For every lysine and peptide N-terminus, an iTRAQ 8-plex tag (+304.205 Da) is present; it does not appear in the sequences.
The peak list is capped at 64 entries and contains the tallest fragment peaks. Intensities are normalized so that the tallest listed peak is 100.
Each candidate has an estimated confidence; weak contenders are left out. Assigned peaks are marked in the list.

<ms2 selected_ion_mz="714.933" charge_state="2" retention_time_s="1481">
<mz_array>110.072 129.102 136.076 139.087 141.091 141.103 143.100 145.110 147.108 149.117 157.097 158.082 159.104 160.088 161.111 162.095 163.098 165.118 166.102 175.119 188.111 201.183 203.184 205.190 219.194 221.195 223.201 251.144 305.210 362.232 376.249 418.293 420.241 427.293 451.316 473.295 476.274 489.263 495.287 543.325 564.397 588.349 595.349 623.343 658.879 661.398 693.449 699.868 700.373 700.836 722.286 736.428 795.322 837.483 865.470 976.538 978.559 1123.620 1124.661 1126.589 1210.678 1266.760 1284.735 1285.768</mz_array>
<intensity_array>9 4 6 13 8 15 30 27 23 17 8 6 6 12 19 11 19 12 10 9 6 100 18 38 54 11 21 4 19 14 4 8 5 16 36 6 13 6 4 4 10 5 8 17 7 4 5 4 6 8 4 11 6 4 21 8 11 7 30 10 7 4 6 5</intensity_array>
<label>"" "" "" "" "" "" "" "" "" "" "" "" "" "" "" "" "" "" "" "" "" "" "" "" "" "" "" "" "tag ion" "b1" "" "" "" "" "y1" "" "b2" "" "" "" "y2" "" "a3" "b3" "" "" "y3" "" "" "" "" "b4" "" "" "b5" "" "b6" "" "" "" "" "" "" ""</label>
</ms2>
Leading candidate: GNFLEIK (99%)
Modifications: only the fixed ones
Theoretical neutral mass: 1427.8598 Da
Explained intensity: 19%
Bonds covered: 6 of 6
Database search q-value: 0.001
Precursor neutral mass: 1427.851 Da

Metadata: The sample comes from Acanthochromis polyacanthus. The sample: material: whole brain; time: juvenile, 5 weeks old; extract: protein, tryptic peptides, SCX fractionated; mixed channels: control and elevated CO2 (short-term, long-term, inter-generational) for sensitive and tolerant parental phenotypes. The protease here was trypsin. Instrument used: Q Exactive HF.